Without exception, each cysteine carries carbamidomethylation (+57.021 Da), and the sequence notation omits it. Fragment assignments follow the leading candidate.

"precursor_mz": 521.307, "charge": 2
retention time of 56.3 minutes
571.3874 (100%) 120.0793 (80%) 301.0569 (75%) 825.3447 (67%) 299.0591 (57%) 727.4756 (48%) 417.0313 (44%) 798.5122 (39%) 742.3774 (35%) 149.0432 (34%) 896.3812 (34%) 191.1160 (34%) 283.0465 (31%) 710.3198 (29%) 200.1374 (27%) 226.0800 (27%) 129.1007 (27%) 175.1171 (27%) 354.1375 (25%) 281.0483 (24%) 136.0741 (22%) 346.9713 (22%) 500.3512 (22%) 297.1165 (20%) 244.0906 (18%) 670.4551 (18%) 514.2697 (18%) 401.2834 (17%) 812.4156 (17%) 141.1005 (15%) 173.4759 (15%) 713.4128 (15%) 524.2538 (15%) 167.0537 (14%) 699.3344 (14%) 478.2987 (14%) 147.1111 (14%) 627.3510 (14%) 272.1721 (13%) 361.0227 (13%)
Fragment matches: y1 = 175.12 | y3 = 401.28 | y4 = 500.35 | y5 = 571.39 | y6 = 670.46 | y7 = 727.48 | y8 = 798.51 | b2 = 244.09 | b2-H2O = 226.08 | b3-H2O = 297.12 | b4-H2O = 354.14
Suggested sequence: ENAGVAVLIR
Reliability: very high
Modifications: none
Formula: C45H80N14O14
Monoisotopic mass: 1040.5978 Da
Share of listed intensity explained: 30%
Measured neutral mass: 1040.599 Da
Residues the ladder does not order: E1-N2

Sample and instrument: The sample was obtained from Labeo rohita. Sample conditions: material: intestine tissue; treatment: vehicle (PBS injection); time: 48 hours post infection. Enzymatic digestion was performed using trypsin. Peptides were fragmented with HCD and the spectra were recorded on Orbitrap Fusion.